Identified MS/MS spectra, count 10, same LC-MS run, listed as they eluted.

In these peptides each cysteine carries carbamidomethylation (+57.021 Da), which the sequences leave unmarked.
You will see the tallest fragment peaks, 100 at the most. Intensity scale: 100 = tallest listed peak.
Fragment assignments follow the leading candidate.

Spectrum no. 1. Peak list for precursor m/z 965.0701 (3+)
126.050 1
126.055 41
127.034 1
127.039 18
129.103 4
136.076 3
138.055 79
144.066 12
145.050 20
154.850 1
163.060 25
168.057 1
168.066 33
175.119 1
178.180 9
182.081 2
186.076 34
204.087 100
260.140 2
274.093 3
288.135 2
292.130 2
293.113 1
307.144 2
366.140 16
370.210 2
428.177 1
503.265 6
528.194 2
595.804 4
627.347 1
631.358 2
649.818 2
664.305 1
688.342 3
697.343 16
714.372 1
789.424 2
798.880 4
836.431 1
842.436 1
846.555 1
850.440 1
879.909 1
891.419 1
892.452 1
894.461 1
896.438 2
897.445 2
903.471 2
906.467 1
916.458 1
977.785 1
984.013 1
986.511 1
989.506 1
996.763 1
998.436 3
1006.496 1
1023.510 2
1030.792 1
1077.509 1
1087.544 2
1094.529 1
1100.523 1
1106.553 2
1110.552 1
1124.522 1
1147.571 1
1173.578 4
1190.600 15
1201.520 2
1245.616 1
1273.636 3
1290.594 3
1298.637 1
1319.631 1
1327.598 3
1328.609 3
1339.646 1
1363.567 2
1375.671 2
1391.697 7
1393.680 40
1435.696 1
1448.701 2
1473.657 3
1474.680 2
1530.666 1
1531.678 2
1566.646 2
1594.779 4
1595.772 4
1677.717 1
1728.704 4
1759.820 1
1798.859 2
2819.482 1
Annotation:
204.087  HexNAc oxonium
138.055  HexNAc fragment oxonium
1393.680  Y1
186.076  HexNAc-H2O oxonium
168.066  HexNAc-2H2O oxonium
697.343  Y1^2+
366.140  HexHexNAc oxonium
1190.600  Y0
144.066  HexNAc fragment oxonium
503.265  y4
129.103  y1-H2O
798.880  Y2^2+
595.804  Y0^2+
688.342  b6
903.471  y8
789.424  y7
307.144  y2
260.140  a2
528.194  Hex2HexNAc oxonium
288.135  b2
631.358  y5
879.909  Y3^2+
Peptide: TWN[Glycan:HexNAc2Hex8]GTKPVCK (probable, 90%)
Molecular formula: C116H189N17O65S | Intensity explained: 61% | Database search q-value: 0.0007 | Observed mass: 2892.188 Da

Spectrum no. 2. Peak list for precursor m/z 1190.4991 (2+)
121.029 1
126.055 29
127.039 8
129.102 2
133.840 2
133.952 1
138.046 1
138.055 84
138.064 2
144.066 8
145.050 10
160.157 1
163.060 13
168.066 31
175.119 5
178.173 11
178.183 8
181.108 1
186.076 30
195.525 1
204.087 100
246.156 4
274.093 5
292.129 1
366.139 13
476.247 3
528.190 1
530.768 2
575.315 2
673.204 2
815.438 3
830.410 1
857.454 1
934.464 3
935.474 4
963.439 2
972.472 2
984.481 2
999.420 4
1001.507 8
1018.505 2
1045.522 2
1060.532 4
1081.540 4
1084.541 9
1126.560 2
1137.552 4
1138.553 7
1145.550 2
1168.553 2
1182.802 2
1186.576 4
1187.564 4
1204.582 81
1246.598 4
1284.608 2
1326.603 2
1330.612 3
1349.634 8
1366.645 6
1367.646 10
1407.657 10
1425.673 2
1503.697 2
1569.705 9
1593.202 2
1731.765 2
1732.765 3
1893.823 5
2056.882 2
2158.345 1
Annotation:
204.087  HexNAc oxonium
138.055  HexNAc fragment oxonium
1204.582  Y1
168.066  HexNAc-2H2O oxonium
186.076  HexNAc-H2O oxonium
366.139  HexHexNAc oxonium
1407.657  Y2
1569.705  Y3
144.066  HexNAc fragment oxonium
1001.507  Y0
1893.823  Y5
175.119  y1
246.156  y2
476.247  y4
1732.765  Y4 iso1
1731.765  Y4
575.315  y5
528.190  Hex2HexNAc oxonium
857.454  y8
Peptide: GSPANVTEAR with an N-glycan of about 1378 Da, composition not settled (probable, 90%)
Observed mass: 2378.984 Da

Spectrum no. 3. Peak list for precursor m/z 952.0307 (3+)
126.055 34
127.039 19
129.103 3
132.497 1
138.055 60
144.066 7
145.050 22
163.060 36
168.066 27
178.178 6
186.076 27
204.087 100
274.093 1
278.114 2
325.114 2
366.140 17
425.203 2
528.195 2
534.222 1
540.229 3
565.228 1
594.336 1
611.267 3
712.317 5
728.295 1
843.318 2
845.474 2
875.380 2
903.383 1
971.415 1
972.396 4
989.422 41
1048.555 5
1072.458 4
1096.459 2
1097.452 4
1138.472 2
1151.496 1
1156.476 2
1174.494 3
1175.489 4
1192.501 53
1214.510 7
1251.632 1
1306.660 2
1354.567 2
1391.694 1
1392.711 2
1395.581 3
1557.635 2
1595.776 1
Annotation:
204.087  HexNAc oxonium
138.055  HexNAc fragment oxonium
1192.501  Y1
989.422  Y0
168.066  HexNAc-2H2O oxonium
186.076  HexNAc-H2O oxonium
366.140  HexHexNAc oxonium
144.066  HexNAc fragment oxonium
712.317  y6
1395.581  Y2
129.103  y1-H2O
611.267  y5
540.229  y4
425.203  y3
528.195  Hex2HexNAc oxonium
278.114  b2
875.380  y7
843.318  b7
1557.635  Y3
565.228  b5
728.295  b6
Peptide: NYTADYDK, glycosylated (about 1865 Da of glycan, composition uncertain) (probable, 90%)
Observed mass: 2853.070 Da

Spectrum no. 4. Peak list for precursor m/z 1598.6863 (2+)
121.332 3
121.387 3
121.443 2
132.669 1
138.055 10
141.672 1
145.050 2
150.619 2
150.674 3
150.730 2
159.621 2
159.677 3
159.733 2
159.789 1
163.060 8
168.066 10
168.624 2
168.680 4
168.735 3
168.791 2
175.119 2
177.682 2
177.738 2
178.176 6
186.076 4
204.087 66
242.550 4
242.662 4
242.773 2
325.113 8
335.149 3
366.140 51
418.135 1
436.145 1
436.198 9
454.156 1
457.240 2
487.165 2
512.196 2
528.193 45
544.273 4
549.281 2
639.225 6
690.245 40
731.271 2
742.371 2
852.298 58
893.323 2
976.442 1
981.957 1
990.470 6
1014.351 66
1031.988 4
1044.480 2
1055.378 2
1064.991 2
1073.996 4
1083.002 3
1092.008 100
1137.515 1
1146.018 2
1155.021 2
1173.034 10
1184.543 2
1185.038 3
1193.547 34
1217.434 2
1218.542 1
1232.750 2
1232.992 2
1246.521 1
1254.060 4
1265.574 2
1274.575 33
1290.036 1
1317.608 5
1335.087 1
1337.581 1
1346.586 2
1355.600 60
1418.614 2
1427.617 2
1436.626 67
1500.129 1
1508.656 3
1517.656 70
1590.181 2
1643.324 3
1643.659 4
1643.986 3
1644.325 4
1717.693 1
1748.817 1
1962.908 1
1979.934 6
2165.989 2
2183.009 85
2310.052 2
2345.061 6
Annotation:
1092.008  Y1^2+
2183.009  Y1
1436.626  Y5^2+
204.087  HexNAc oxonium
1355.600  Y4^2+
366.140  HexHexNAc oxonium
528.193  Hex2HexNAc oxonium
1193.547  Y2^2+
1274.575  Y3^2+
168.066  HexNAc-2H2O oxonium
138.055  HexNAc fragment oxonium
436.198  y3
990.470  Y0^2+
1979.934  Y0
1317.608  b12
186.076  HexNAc-H2O oxonium
544.273  b5
335.149  y2
457.240  b4
175.119  y1
549.281  y4
742.371  b7
976.442  b9
1218.542  b11
Peptide: VTQQSPTSM[Oxidation]NQVNLTCR plus an N-glycan near 1216 Da; its composition is open (probable, 90%)
Observed mass: 3195.358 Da

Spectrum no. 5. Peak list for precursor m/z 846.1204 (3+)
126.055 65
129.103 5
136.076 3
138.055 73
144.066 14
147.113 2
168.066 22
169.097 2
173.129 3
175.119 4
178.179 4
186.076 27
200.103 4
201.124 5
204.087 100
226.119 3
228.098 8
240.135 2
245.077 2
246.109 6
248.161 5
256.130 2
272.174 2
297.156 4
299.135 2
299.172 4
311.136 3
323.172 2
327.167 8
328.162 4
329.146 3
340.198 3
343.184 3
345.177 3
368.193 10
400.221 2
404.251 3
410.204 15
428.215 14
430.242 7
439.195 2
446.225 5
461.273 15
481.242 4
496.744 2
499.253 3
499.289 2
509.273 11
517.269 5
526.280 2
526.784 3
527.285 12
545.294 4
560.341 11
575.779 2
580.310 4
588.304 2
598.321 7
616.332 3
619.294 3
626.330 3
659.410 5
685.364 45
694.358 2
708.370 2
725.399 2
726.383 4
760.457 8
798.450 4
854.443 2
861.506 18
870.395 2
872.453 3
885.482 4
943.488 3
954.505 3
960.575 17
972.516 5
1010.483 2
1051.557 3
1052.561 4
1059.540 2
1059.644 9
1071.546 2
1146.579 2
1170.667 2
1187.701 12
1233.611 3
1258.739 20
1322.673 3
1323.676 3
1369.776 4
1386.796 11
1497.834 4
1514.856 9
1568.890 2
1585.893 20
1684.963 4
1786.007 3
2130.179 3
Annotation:
204.087  HexNAc oxonium
138.055  HexNAc fragment oxonium
186.076  HexNAc-H2O oxonium
168.066  HexNAc-2H2O oxonium
1585.893  y16
1258.739  y13
861.506  y9
960.575  y10
461.273  y5
144.066  HexNAc fragment oxonium
428.215  b5-H2O
1187.701  y12
527.285  b6-H2O
560.341  y6
1386.796  y14
1059.644  y11
1514.856  y15
228.098  b3-H2O
760.457  y8
327.167  b4-H2O
598.321  b7-H2O
246.109  b3
659.410  y7
446.225  b5
248.161  y2
201.124  internal TV
129.103  y1-H2O
1497.834  y15-NH3
1369.776  y14-NH3
545.294  b6
328.162  internal AQQ
299.172  internal VAQ
726.383  b8-H2O
200.103  internal AQ
1684.963  y17
404.251  y4
2130.179  Y0
616.332  b7
872.453  b9
1786.007  y18
345.177  b4
943.488  b10
173.129  internal TV-CO
400.221  internal TVAQ
854.443  b9-H2O
147.113  y1
1170.667  y12-NH3
1071.546  b11
Peptide: SGTVTVAQQAQVVTTVVGGVTK, carrying O-linked sugar of composition HexNAc2 (+406.159 Da) at an undetermined site (probable, 90%)
Observed mass: 2535.339 Da

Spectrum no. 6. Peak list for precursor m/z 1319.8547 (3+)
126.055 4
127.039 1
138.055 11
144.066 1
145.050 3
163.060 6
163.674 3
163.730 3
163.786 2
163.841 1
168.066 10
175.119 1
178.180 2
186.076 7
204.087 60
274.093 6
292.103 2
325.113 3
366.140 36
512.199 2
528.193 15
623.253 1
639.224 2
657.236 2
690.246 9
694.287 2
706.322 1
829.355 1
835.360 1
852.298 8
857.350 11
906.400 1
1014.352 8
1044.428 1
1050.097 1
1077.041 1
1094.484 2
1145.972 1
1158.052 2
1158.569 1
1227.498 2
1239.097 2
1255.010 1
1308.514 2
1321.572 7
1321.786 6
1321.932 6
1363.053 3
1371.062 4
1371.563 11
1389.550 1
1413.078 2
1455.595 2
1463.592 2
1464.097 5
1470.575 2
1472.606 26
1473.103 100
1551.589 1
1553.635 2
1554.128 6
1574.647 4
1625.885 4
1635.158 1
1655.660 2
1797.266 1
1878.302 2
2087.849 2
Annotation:
204.087  HexNAc oxonium
366.140  HexHexNAc oxonium
1472.606  Y1^2+
528.193  Hex2HexNAc oxonium
138.055  HexNAc fragment oxonium
857.350  b7
1371.563  Y0^2+ iso1
168.066  HexNAc-2H2O oxonium
186.076  HexNAc-H2O oxonium
1371.062  Y0^2+
694.287  b6
1094.484  y9
835.360  y6
175.119  y1
906.400  y7
829.355  a7
706.322  y5
623.253  b5
144.066  HexNAc fragment oxonium
Peptide: CLYGEAYPSCSSGNTSTAEEELCR carrying about 1216 Da of N-glycan of unsettled composition (probable, 90%)
Observed mass: 3956.542 Da

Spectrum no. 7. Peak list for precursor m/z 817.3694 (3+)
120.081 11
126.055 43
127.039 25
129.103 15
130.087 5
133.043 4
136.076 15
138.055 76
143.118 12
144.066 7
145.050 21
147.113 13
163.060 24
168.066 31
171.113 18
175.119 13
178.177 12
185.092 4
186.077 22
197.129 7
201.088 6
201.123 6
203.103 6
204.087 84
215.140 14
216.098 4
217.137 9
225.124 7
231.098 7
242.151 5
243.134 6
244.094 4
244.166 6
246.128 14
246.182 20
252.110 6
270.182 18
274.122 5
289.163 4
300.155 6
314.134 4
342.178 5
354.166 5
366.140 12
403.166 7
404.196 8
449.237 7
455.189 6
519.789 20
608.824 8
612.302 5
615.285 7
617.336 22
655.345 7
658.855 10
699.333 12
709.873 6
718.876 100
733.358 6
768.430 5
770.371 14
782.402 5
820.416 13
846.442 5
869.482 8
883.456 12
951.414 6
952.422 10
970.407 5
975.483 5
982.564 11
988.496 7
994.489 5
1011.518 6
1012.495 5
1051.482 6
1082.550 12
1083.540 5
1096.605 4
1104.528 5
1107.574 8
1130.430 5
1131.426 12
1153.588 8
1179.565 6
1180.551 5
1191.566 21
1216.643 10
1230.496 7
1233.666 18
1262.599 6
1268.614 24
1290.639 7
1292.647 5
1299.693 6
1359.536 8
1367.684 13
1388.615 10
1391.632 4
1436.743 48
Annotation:
718.876  Y1^2+
204.087  HexNAc oxonium
138.055  HexNAc fragment oxonium
1436.743  Y1
168.066  HexNAc-2H2O oxonium
617.336  Y0^2+
186.077  HexNAc-H2O oxonium
246.182  y2
1233.666  Y0
129.103  y1-H2O
215.140  internal LT
246.128  y4-NH3^2+
147.113  y1
820.416  Y2^2+
366.140  HexHexNAc oxonium
982.564  y8
120.081  immonium F
869.482  y7
655.345  y5
144.066  HexNAc fragment oxonium
197.129  internal LT-H2O
988.496  b8
252.110  b2
130.087  y1-NH3
768.430  y6
1096.605  y9
Peptide: HN[Glycan:HexNAc2Hex5]LTIFFDVK (probable, 90%)
Molecular formula: C105H164N16O50 | Intensity explained: 46% | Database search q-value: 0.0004 | Observed mass: 2449.086 Da

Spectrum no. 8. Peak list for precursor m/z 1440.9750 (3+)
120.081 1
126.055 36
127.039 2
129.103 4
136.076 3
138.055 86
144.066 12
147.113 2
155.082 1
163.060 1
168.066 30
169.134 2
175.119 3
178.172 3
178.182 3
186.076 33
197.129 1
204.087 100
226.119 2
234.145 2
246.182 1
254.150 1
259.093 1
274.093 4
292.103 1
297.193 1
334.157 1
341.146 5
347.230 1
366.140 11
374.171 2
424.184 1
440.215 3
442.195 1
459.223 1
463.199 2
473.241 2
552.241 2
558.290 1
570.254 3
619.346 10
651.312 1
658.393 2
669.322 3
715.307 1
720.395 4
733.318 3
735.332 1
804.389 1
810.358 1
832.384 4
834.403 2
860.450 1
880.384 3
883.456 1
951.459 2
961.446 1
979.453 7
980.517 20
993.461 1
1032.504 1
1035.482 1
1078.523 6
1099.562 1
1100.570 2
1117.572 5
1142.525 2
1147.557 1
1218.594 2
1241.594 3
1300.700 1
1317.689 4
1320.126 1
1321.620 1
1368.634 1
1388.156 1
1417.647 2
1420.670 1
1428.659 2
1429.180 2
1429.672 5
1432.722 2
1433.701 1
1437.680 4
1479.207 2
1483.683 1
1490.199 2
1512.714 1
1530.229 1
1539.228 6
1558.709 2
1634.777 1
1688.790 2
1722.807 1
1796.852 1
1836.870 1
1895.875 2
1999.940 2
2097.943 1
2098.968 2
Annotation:
204.087  HexNAc oxonium
138.055  HexNAc fragment oxonium
186.076  HexNAc-H2O oxonium
168.066  HexNAc-2H2O oxonium
980.517  y8
144.066  HexNAc fragment oxonium
366.140  HexHexNAc oxonium
619.346  y5
979.453  b9
1539.228  Y1^2+
1078.523  b10
341.146  internal PGAD
1117.572  y9
832.384  b8
1437.680  Y0^2+
720.395  y6
129.103  y1-H2O
1317.689  y11
669.322  b7
570.254  internal PGADTQ
1241.594  b11
440.215  b5
136.076  immonium Y
147.113  y1
374.171  internal PFE
226.119  internal PGA
473.241  internal PFEV
1100.570  y9-H2O iso1
169.134  a2
1432.722  y12
951.459  a9
1099.562  y9-H2O
735.332  internal PYTPFE
651.312  b7-H2O
120.081  immonium F
246.182  y2
197.129  b2
804.389  a8
1796.852  y15
1388.156  y24^2+
961.446  b9-H2O
883.456  y7
155.082  internal PG
254.150  b3
442.195  internal PGADT
459.223  internal PYTP
Peptide: VPGADTQYFVYSNDSIHPYTPFEVK, glycosylated (about 1445 Da of glycan, composition uncertain), taking the precursor as the M+2 isotope peak (probable, 90%)
Observed mass: 4319.903 Da

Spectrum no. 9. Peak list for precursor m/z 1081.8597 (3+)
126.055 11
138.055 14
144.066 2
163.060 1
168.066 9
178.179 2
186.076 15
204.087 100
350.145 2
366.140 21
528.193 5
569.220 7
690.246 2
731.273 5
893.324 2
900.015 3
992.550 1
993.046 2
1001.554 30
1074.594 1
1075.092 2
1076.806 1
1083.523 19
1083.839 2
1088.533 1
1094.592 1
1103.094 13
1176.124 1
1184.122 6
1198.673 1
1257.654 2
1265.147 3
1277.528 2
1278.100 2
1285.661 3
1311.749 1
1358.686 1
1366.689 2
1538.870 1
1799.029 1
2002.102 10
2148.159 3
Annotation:
204.087  HexNAc oxonium
1001.554  Y1^2+
366.140  HexHexNAc oxonium
186.076  HexNAc-H2O oxonium
138.055  HexNAc fragment oxonium
1103.094  Y2^2+
2002.102  Y1
168.066  HexNAc-2H2O oxonium
1184.122  Y3^2+
528.193  Hex2HexNAc oxonium
2148.159  Y1+Fuc
900.015  Y0^2+
1265.147  Y4^2+
1075.092  Y1+Fuc^2+ iso1
144.066  HexNAc fragment oxonium
1176.124  Y2+Fuc^2+
1311.749  b12
1074.594  Y1+Fuc^2+
1538.870  b14
1198.673  b11
1799.029  Y0
Peptide: FAVLANNNLQILNIN[Glycan:HexNAc4Hex3Fuc1]K (probable, 90%)
Molecular formula: C137H227N27O62 | Intensity explained: 77% | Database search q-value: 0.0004 | Observed mass: 3242.557 Da

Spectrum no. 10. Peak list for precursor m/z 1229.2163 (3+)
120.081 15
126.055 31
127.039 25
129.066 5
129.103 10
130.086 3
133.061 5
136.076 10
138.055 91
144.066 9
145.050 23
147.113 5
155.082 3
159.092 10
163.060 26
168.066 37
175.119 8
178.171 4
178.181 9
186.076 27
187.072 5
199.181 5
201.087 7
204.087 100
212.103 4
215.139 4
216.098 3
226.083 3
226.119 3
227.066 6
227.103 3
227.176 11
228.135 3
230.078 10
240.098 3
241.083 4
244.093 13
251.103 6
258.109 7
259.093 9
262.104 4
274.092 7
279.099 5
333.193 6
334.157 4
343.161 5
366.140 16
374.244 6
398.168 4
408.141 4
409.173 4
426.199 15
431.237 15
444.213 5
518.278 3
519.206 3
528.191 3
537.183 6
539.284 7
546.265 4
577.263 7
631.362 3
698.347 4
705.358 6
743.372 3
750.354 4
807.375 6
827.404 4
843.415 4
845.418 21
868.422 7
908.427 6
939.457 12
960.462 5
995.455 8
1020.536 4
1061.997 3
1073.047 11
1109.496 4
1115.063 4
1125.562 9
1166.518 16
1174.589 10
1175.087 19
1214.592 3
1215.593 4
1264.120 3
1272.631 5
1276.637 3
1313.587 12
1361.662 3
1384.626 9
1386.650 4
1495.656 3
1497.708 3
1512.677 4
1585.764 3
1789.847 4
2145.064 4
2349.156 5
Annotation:
204.087  HexNAc oxonium
138.055  HexNAc fragment oxonium
168.066  HexNAc-2H2O oxonium
186.076  HexNAc-H2O oxonium
1175.087  Y1^2+ iso1
366.140  HexHexNAc oxonium
426.199  y6-NH3^2+
120.081  immonium F
939.457  y7
1073.047  Y0^2+
227.176  b2
136.076  immonium Y
129.103  y1-H2O
1174.589  Y1^2+
159.092  immonium W
1125.562  y9
144.066  HexNAc fragment oxonium
868.422  y6
577.263  y4
374.244  b3
333.193  y2
705.358  y5
147.113  y1
1272.631  y10
199.181  a2
334.157  internal FW
1020.536  b8
1497.708  y12-NH3
631.362  b5
528.191  Hex2HexNAc oxonium
1585.764  y13
130.086  y1-NH3
518.278  internal LFWA
Peptide: ILFWAQN[Glycan:HexNAc2Hex7]FSVAYKDEWK (probable, 90%)
Molecular formula: C163H241N25O71 | Intensity explained: 51% | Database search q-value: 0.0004 | Observed mass: 3684.627 Da

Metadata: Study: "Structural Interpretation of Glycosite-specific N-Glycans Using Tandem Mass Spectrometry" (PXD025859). The study develops StrucGP, an algorithm for interpreting site-specific N-glycan structures on intact glycopeptides from tandem mass spectra. Intact glycopeptides from mouse brain, Drosophila cells and a mixture of four standard glycoproteins were analysed, using different combinations of desalting and enrichment columns and exoglycosidase digestions (sialidase, fucosidase, hexosaminidase, galactosidase) to validate the structure assignments. Recorded for this sample: organism: Mus musculus; material: brain; treatment: untreated; extract: MAX glycopeptide enrichment. Proteolytic enzyme: trypsin. How were the spectra acquired? On Orbitrap Fusion Lumos, using HCD.